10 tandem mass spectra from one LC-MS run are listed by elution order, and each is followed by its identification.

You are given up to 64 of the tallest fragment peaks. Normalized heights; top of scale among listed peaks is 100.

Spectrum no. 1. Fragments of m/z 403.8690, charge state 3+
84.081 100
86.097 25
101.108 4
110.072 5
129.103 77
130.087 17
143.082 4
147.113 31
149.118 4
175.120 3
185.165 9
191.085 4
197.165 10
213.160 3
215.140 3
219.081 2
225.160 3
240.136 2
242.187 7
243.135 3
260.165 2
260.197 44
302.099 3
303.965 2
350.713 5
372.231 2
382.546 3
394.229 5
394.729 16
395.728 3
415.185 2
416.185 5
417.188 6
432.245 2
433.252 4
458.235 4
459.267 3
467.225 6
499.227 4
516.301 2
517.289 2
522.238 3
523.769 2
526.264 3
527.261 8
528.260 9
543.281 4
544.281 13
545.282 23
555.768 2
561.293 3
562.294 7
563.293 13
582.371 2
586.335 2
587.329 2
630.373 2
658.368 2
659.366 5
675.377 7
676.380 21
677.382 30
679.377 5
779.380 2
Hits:
1. VISMEKGGNM(+15.99)K, 90%
2. VISM(+15.99)EKGGNMK, 5%
Elemental formula: C49H88N14O17S2
Intensity explained: 48%
Measured neutral mass: 1208.585 Da
Ion assignments for the leading candidate:
84.081 100 K-NH3 immonium
86.097 25 L/I immonium
101.108 4 K immonium
110.072 5 ?
129.103 77 y1-H2O
130.087 17 y1-NH3
143.082 4 ?
147.113 31 y1
149.118 4 ?
175.120 3 ?
185.165 9 a2
191.085 4 ?
197.165 10 ?
213.160 3 b2
215.140 3 ?
219.081 2 ?
225.160 3 ?
240.136 2 ?
242.187 7 ?
243.135 3 ?
260.165 2 ?
260.197 44 ?
302.099 3 ?
303.965 2 ?
350.713 5 ?
372.231 2 ?
382.546 3 ?
394.229 5 ?
394.729 16 ?
395.728 3 ?
415.185 2 ?
416.185 5 ?
417.188 6 ?
432.245 2 ?
433.252 4 ?
458.235 4 y5-CH4SO
459.267 3 ?
467.225 6 y9-CH4SO++
499.227 4 y9++
516.301 2 ?
517.289 2 ?
522.238 3 y5
523.769 2 y10-CH4SO++
526.264 3 ?
527.261 8 ?
528.260 9 ?
543.281 4 ?
544.281 13 ?
545.282 23 ?
555.768 2 y10++
561.293 3 ?
562.294 7 ?
563.293 13 ?
582.371 2 ?
586.335 2 y6-CH4SO
587.329 2 ?
630.373 2 ?
658.368 2 ?
659.366 5 ?
675.377 7 ?
676.380 21 ?
677.382 30 ?
679.377 5 ?
779.380 2 y7

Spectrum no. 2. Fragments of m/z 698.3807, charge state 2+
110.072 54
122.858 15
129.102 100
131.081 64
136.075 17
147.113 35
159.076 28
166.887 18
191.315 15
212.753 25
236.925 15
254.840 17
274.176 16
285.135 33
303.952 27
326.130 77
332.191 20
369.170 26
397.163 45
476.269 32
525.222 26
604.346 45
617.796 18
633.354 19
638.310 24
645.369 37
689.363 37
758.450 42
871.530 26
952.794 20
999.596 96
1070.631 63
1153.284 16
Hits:
1. MGHAGAIIAGGKGGAK, 99%
Elemental formula: C59H102N20O17S
Intensity explained: 66%
Measured neutral mass: 1394.747 Da
Ion assignments:
110.072 54 H immonium
122.858 15 ?
129.102 100 y1-H2O
131.081 64 ?
136.075 17 ?
147.113 35 y1
159.076 28 ?
166.887 18 ?
191.315 15 ?
212.753 25 ?
236.925 15 ?
254.840 17 ?
274.176 16 ?
285.135 33 ?
303.952 27 ?
326.130 77 b3
332.191 20 y4
369.170 26 a4
397.163 45 b4
476.269 32 ?
525.222 26 b6
604.346 45 y14++
617.796 18 ?
633.354 19 ?
638.310 24 b7
645.369 37 y8
689.363 37 parent-H2O++
758.450 42 y9
871.530 26 y10
952.794 20 ?
999.596 96 y12
1070.631 63 y13
1153.284 16 ?

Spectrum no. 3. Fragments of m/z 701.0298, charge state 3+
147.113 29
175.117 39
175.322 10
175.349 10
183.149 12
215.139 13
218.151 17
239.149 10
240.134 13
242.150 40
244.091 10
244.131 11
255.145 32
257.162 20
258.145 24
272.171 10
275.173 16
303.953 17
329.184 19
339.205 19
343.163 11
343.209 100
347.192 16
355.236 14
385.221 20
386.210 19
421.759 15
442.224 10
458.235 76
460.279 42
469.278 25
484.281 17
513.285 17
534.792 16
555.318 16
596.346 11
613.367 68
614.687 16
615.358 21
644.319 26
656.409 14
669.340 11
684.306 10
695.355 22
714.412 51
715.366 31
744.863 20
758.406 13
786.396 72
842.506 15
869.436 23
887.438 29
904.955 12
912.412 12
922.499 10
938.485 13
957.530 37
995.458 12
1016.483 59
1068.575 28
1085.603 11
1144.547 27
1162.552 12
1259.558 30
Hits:
1. IRDQMAATEQDKTPLQQK, 99%
Elemental formula: C87H149N27O31S
Intensity explained: 55%
Measured neutral mass: 2100.068 Da
Ion assignments:
147.113 29 y1
175.117 39 ?
175.322 10 ?
175.349 10 ?
183.149 12 ?
215.139 13 ?
218.151 17 ?
239.149 10 ?
240.134 13 ?
242.150 40 int(LQ)
244.091 10 int(DQ)
244.131 11 int(DK)
255.145 32 ?
257.162 20 y2-H2O
258.145 24 y2-NH3
272.171 10 ?
275.173 16 y2
303.953 17 ?
329.184 19 ?
339.205 19 int(PLQ)
343.163 11 ?
343.209 100 ?
347.192 16 ?
355.236 14 ?
385.221 20 b3
386.210 19 y3-NH3
421.759 15 y7++
442.224 10 ?
458.235 76 ?
460.279 42 ?
469.278 25 ?
484.281 17 ?
513.285 17 b4
534.792 16 y9-NH3++
555.318 16 ?
596.346 11 y5-NH3
613.367 68 y5
614.687 16 ?
615.358 21 ?
644.319 26 b5
656.409 14 ?
669.340 11 ?
684.306 10 ?
695.355 22 parent-NH3+++
714.412 51 y6
715.366 31 b6
744.863 20 b13++
758.406 13 ?
786.396 72 b7
842.506 15 y7
869.436 23 b8-H2O
887.438 29 b8
904.955 12 b16-H2O++
912.412 12 ?
922.499 10 ?
938.485 13 ?
957.530 37 y8
995.458 12 ?
1016.483 59 b9
1068.575 28 y9-NH3
1085.603 11 y9
1144.547 27 b10
1162.552 12 ?
1259.558 30 b11

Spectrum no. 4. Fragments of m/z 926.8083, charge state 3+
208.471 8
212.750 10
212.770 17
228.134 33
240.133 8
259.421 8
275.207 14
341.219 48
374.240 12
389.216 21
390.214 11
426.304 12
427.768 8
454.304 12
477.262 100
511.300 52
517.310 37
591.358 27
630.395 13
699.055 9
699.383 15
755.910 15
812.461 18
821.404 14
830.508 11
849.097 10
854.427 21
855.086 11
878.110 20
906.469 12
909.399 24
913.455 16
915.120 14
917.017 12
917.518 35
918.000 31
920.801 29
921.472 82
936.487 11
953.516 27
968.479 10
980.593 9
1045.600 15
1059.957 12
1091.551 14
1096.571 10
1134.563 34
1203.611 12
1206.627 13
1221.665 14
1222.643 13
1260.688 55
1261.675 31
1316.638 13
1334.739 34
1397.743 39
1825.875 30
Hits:
1. IRDSLRPDHGQYMIKVENDHGVAK, 90%
Elemental formula: C119H192N38O37S
Intensity explained: 27%
Measured neutral mass: 2777.403 Da
Ion assignments:
208.471 8 ?
212.750 10 ?
212.770 17 ?
228.134 33 int(GVA)
240.133 8 ?
259.421 8 ?
275.207 14 ?
341.219 48 ?
374.240 12 y4
389.216 21 ?
390.214 11 ?
426.304 12 ?
427.768 8 ?
454.304 12 ?
477.262 100 b8++
511.300 52 y5
517.310 37 ?
591.358 27 ?
630.395 13 ?
699.055 9 ?
699.383 15 ?
755.910 15 ?
812.461 18 ?
821.404 14 ?
830.508 11 ?
849.097 10 ?
854.427 21 ?
855.086 11 ?
878.110 20 ?
906.469 12 ?
909.399 24 ?
913.455 16 y16++
915.120 14 ?
917.017 12 ?
917.518 35 ?
918.000 31 ?
920.801 29 parent-H2O+++
921.472 82 ?
936.487 11 b8-NH3
953.516 27 b8
968.479 10 y9
980.593 9 ?
1045.600 15 ?
1059.957 12 ?
1091.551 14 ?
1096.571 10 y10
1134.563 34 b19++
1203.611 12 ?
1206.627 13 ?
1221.665 14 ?
1222.643 13 ?
1260.688 55 ?
1261.675 31 ?
1316.638 13 ?
1334.739 34 ?
1397.743 39 ?
1825.875 30 ?

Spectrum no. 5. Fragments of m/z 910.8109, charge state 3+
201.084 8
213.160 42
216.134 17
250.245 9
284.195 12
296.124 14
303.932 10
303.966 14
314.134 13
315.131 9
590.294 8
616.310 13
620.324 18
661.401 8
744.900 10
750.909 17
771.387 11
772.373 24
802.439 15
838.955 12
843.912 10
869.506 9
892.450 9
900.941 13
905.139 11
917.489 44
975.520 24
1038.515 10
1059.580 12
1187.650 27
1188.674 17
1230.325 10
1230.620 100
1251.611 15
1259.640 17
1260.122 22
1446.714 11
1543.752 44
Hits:
1. VIAENKFGLSKPSEPSEPTVTKEDK, 90%
Elemental formula: C120H196N30O42
Intensity explained: 62%
Measured neutral mass: 2729.411 Da
Ion assignments:
201.084 8 ?
213.160 42 b2
216.134 17 int(SK)
250.245 9 ?
284.195 12 b3
296.124 14 int(PSE-H2O)
303.932 10 ?
303.966 14 ?
314.134 13 int(PSE)
315.131 9 int(AEN)
590.294 8 ?
616.310 13 ?
620.324 18 y5
661.401 8 ?
744.900 10 ?
750.909 17 b14++
771.387 11 ?
772.373 24 y14++
802.439 15 b7
838.955 12 ?
843.912 10 ?
869.506 9 ?
892.450 9 ?
900.941 13 ?
905.139 11 parent-NH3+++
917.489 44 y8
975.520 24 ?
1038.515 10 y19++
1059.580 12 b10
1187.650 27 ?
1188.674 17 ?
1230.325 10 ?
1230.620 100 y11
1251.611 15 ?
1259.640 17 y23++
1260.122 22 ?
1446.714 11 y13
1543.752 44 y14

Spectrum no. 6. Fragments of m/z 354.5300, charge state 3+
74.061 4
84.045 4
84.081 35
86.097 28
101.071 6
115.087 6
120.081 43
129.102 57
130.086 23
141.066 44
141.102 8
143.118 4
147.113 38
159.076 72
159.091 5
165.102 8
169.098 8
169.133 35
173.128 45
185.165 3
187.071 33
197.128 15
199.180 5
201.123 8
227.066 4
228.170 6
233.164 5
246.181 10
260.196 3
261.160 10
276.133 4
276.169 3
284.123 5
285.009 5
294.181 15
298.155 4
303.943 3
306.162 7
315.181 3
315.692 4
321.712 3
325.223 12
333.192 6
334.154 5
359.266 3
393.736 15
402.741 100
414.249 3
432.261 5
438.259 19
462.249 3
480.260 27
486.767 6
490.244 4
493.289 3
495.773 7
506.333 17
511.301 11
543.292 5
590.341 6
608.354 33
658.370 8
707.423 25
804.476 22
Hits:
1. ADAPVKWFK, 99%
Elemental formula: C52H76N12O12
Intensity explained: 72%
Measured neutral mass: 1060.568 Da
Ion assignments:
74.061 4 y1++
84.045 4 ?
84.081 35 K-NH3 immonium
86.097 28 ?
101.071 6 ?
115.087 6 ?
120.081 43 F immonium
129.102 57 y1-H2O
130.086 23 y1-NH3
141.066 44 ?
141.102 8 int(AP-CO)
143.118 4 ?
147.113 38 y1
159.076 72 a2
159.091 5 W immonium
165.102 8 ?
169.098 8 int(AP)
169.133 35 int(PV-CO)
173.128 45 ?
185.165 3 ?
187.071 33 b2
197.128 15 int(PV)
199.180 5 ?
201.123 8 ?
227.066 4 ?
228.170 6 int(VK)
233.164 5 ?
246.181 10 ?
260.196 3 ?
261.160 10 ?
276.133 4 ?
276.169 3 y2-H2O
284.123 5 int(DAP)
285.009 5 ?
294.181 15 y2
298.155 4 ?
303.943 3 ?
306.162 7 int(WF-CO)
315.181 3 int(KW)
315.692 4 ?
321.712 3 ?
325.223 12 int(PVK)
333.192 6 ?
334.154 5 int(WF)
359.266 3 ?
393.736 15 ?
402.741 100 y6++
414.249 3 int(VKW)
432.261 5 ?
438.259 19 y7++
462.249 3 y3-H2O
480.260 27 y3
486.767 6 y8-H2O++
490.244 4 ?
493.289 3 ?
495.773 7 y8++
506.333 17 ?
511.301 11 int(PVKW)
543.292 5 ?
590.341 6 y4-H2O
608.354 33 y4
658.370 8 int(PVKWF)
707.423 25 y5
804.476 22 y6

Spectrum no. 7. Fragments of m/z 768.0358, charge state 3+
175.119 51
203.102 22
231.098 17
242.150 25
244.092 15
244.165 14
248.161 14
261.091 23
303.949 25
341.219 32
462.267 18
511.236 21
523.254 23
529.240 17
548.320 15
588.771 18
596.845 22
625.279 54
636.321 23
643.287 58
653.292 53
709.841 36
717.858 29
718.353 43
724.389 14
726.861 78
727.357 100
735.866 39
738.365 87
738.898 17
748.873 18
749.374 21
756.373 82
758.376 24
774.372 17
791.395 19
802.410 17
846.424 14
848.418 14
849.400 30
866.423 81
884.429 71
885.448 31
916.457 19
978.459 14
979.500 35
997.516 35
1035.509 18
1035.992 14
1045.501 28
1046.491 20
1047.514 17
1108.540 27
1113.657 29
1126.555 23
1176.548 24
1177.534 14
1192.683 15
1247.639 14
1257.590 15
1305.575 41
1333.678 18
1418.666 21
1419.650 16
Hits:
1. KKMEGDLNEMEIQLNH(+15.99)SNR, 95%
Elemental formula: C93H156N30O34S2
Intensity explained: 53%
Measured neutral mass: 2301.086 Da
Ion assignments:
175.119 51 y1
203.102 22 ?
231.098 17 ?
242.150 25 int(IQ)
244.092 15 int(NE)
244.165 14 ?
248.161 14 ?
261.091 23 int(ME)
303.949 25 ?
341.219 32 ?
462.267 18 ?
511.236 21 y4-H2O
523.254 23 b9++
529.240 17 y4
548.320 15 ?
588.771 18 b10++
596.845 22 ?
625.279 54 y5-H2O
636.321 23 ?
643.287 58 y5
653.292 53 b11++
709.841 36 b12++
717.858 29 ?
718.353 43 ?
724.389 14 ?
726.861 78 ?
727.357 100 ?
735.866 39 ?
738.365 87 y6-H2O
738.898 17 ?
748.873 18 ?
749.374 21 ?
756.373 82 y6
758.376 24 ?
774.372 17 ?
791.395 19 ?
802.410 17 b7
846.424 14 ?
848.418 14 ?
849.400 30 ?
866.423 81 y7-H2O
884.429 71 y7
885.448 31 ?
916.457 19 b8
978.459 14 ?
979.500 35 y8-H2O
997.516 35 y8
1035.509 18 ?
1035.992 14 ?
1045.501 28 b9
1046.491 20 ?
1047.514 17 ?
1108.540 27 y9-H2O
1113.657 29 ?
1126.555 23 y9
1176.548 24 b10
1177.534 14 ?
1192.683 15 ?
1247.639 14 ?
1257.590 15 y10
1305.575 41 b11
1333.678 18 ?
1418.666 21 b12
1419.650 16 ?

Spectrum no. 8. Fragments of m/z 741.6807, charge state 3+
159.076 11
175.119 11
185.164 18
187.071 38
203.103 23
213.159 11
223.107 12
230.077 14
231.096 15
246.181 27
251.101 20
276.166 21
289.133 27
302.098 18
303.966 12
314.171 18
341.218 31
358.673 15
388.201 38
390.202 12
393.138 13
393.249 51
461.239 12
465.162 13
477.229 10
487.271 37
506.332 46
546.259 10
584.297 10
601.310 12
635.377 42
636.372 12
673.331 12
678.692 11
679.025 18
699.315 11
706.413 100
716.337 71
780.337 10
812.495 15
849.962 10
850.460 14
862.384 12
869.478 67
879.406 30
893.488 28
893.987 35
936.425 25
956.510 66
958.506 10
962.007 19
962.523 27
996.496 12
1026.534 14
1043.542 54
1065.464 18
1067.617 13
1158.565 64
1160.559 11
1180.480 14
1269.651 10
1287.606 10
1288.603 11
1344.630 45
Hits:
1. C(+57.02)KVVNDYGEDSSYAELFVK, 99%
Elemental formula: C98H147N23O34S
Intensity explained: 70%
Measured neutral mass: 2222.020 Da
Ion assignments:
159.076 11 int(GE-CO)
175.119 11 ?
185.164 18 ?
187.071 38 int(GE)
203.103 23 ?
213.159 11 ?
223.107 12 int(SY-CO)
230.077 14 int(ND)
231.096 15 ?
246.181 27 y2
251.101 20 int(SY)
276.166 21 ?
289.133 27 b2
302.098 18 int(GED)
303.966 12 ?
314.171 18 int(AEL)
341.218 31 ?
358.673 15 b6++
388.201 38 b3
390.202 12 int(ELF)
393.138 13 int(NDY)
393.249 51 y3
461.239 12 int(AELF)
465.162 13 int(DYGE)
477.229 10 ?
487.271 37 b4
506.332 46 y4
546.259 10 ?
584.297 10 ?
601.310 12 b5
635.377 42 y5
636.372 12 ?
673.331 12 ?
678.692 11 ?
679.025 18 ?
699.315 11 b6-NH3
706.413 100 y6
716.337 71 b6
780.337 10 ?
812.495 15 ?
849.962 10 ?
850.460 14 ?
862.384 12 b7-NH3
869.478 67 y7
879.406 30 b7
893.488 28 ?
893.987 35 ?
936.425 25 b8
956.510 66 y8
958.506 10 ?
962.007 19 ?
962.523 27 ?
996.496 12 ?
1026.534 14 ?
1043.542 54 y9
1065.464 18 b9
1067.617 13 ?
1158.565 64 y10
1160.559 11 ?
1180.480 14 b10
1269.651 10 ?
1287.606 10 y11
1288.603 11 y11 13C
1344.630 45 y12

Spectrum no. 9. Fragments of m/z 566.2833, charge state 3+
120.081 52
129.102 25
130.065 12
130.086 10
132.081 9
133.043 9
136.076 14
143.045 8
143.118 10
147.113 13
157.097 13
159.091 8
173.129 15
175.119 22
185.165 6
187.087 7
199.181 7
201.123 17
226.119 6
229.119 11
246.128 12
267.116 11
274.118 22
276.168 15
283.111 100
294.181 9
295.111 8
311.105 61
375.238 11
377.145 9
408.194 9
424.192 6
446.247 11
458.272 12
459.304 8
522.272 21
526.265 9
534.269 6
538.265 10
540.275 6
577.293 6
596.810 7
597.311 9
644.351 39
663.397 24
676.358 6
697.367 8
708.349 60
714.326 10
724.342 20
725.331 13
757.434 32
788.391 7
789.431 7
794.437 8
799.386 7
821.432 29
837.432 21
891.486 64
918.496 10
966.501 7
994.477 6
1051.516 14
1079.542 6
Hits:
1. VGINDFC(+57.02)PMGFGVKR, 99%
Elemental formula: C75H117N21O20S2
Intensity explained: 27%
Measured neutral mass: 1695.828 Da
Ion assignments:
120.081 52 F immonium
129.102 25 a2
130.065 12 ?
130.086 10 ?
132.081 9 ?
133.043 9 C(cam) immonium
136.076 14 ?
143.045 8 ?
143.118 10 ?
147.113 13 ?
157.097 13 b2
159.091 8 ?
173.129 15 ?
175.119 22 y1
185.165 6 ?
187.087 7 ?
199.181 7 ?
201.123 17 ?
226.119 6 ?
229.119 11 ?
246.128 12 ?
267.116 11 ?
274.118 22 ?
276.168 15 ?
283.111 100 ?
294.181 9 ?
295.111 8 ?
311.105 61 ?
375.238 11 ?
377.145 9 int(NDF)
408.194 9 ?
424.192 6 ?
446.247 11 y8++
458.272 12 ?
459.304 8 y4
522.272 21 ?
526.265 9 y9++
534.269 6 ?
538.265 10 ?
540.275 6 ?
577.293 6 ?
596.810 7 ?
597.311 9 ?
644.351 39 ?
663.397 24 y6
676.358 6 ?
697.367 8 ?
708.349 60 ?
714.326 10 y12++
724.342 20 ?
725.331 13 ?
757.434 32 ?
788.391 7 ?
789.431 7 ?
794.437 8 y7
799.386 7 y14++
821.432 29 ?
837.432 21 ?
891.486 64 y8
918.496 10 ?
966.501 7 ?
994.477 6 ?
1051.516 14 y9
1079.542 6 ?

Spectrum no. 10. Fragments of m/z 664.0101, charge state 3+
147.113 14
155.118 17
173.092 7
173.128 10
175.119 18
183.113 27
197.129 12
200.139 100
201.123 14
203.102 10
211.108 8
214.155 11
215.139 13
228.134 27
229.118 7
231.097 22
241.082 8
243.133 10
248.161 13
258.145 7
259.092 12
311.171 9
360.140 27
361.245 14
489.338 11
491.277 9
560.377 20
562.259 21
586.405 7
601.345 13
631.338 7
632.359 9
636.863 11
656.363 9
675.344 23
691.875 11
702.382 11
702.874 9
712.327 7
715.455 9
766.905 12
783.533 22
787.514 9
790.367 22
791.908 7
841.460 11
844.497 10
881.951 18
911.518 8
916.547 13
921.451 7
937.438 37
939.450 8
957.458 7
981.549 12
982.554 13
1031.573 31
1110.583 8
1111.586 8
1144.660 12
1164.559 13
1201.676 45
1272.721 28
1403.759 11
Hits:
1. NLTEEMAGLDENIAKLTK, 99%
Elemental formula: C84H144N22O31S
Intensity explained: 56%
Measured neutral mass: 1989.008 Da
Ion assignments:
147.113 14 y1
155.118 17 ?
173.092 7 ?
173.128 10 ?
175.119 18 ?
183.113 27 ?
197.129 12 int(LT-H2O)
200.139 100 a2
201.123 14 int(LD-CO)
203.102 10 int(TE-CO)
211.108 8 b2-NH3
214.155 11 ?
215.139 13 int(LT)
228.134 27 b2
229.118 7 int(LD)
231.097 22 int(TE)
241.082 8 int(EE-H2O)
243.133 10 ?
248.161 13 y2
258.145 7 ?
259.092 12 int(EE)
311.171 9 b3-H2O
360.140 27 int(TEE)
361.245 14 y3
489.338 11 y4
491.277 9 ?
560.377 20 y5
562.259 21 ?
586.405 7 ?
601.345 13 y11++
631.338 7 ?
632.359 9 ?
636.863 11 y12++
656.363 9 ?
675.344 23 ?
691.875 11 ?
702.382 11 y13++
702.874 9 ?
712.327 7 ?
715.455 9 ?
766.905 12 y14++
783.533 22 ?
787.514 9 ?
790.367 22 ?
791.908 7 ?
841.460 11 ?
844.497 10 ?
881.951 18 y16++
911.518 8 ?
916.547 13 y8
921.451 7 ?
937.438 37 ?
939.450 8 ?
957.458 7 ?
981.549 12 ?
982.554 13 ?
1031.573 31 y9
1110.583 8 ?
1111.586 8 ?
1144.660 12 y10
1164.559 13 ?
1201.676 45 y11
1272.721 28 y12
1403.759 11 y13
Probable second peptide in the scan: GTGGVDTAAVGAVFDISNADR, charge 3, m/z 664.99; its peaks: 175.119: y1 | 562.259: y5 | 675.344: y6 | 790.367: y7 | 937.438: y8 | 1164.559: y11

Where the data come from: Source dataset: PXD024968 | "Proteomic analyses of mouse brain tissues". The biological material was derived from Mus musculus. Tissue proteins run briefly into an SDS-PAGE gel, single band excised, trypsin digested; label-free shotgun LC-MS/MS on a Q Exactive HF; Mascot search against mouse SwissProt. The digest was prepared with trypsin. Acquisition details: instrument Q Exactive HF, fragmentation HCD.